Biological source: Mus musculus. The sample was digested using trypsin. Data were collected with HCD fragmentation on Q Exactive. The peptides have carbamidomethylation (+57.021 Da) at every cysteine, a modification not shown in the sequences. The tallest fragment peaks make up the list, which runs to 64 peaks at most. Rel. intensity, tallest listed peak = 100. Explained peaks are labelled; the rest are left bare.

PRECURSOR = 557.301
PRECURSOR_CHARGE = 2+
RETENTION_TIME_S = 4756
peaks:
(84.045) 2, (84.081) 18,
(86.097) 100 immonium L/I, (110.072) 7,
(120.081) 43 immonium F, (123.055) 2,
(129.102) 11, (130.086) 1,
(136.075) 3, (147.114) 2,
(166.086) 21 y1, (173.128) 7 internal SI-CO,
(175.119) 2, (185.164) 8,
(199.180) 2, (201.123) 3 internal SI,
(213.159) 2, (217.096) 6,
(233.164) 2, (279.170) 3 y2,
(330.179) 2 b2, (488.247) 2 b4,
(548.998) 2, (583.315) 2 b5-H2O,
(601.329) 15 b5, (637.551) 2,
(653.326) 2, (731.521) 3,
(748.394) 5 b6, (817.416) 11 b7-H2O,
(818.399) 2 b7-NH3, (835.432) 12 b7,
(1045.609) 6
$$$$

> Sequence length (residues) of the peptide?
It contains 9 residues.

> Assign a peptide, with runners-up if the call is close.
K(gg)STGIFSIF (prob. 0.99)

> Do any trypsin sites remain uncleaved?
No, none.

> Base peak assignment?
The peak at m/z 86.097 is immonium L/I: the immonium ion of leucine or isoleucine.